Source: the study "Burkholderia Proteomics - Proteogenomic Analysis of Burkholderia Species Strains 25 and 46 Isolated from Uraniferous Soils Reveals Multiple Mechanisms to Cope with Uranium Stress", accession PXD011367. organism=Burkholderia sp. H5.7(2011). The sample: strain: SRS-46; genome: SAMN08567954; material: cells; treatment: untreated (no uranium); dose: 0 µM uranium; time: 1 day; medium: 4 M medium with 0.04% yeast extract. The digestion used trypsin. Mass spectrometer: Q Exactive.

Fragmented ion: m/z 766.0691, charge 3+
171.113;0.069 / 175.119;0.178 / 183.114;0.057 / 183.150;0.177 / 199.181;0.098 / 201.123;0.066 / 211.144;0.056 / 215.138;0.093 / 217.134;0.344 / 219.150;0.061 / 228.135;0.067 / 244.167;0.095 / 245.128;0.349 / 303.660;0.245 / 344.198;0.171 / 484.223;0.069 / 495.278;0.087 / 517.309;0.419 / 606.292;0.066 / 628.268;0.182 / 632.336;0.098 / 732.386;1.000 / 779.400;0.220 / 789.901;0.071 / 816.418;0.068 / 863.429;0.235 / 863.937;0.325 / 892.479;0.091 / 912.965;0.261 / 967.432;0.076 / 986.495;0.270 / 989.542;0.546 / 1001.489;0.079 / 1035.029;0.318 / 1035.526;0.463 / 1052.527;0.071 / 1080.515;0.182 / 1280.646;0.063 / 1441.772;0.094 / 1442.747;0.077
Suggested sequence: AGVPFVFDPGQGLPLFDGATLR, carrying a sodium ion in place of a proton (+21.982 Da) at an undetermined site
Estimated confidence: high
Also possible: none
Measured neutral mass: 2295.185 Da
Peak labels: 175.119 y1, 517.309 y5, 632.336 y6, 779.400 y7, 892.479 y8, 989.542 y9, 495.278 y9 2+, 1441.772 y14, 789.901 y15 2+, 863.429 y16 2+, 912.965 y17 2+, 986.495 y18 2+, 1035.029 y19 2+, 228.135 b3, 344.198 VPF internal, 863.937 y16 2+ M+1, 1035.526 y19 2+ M+1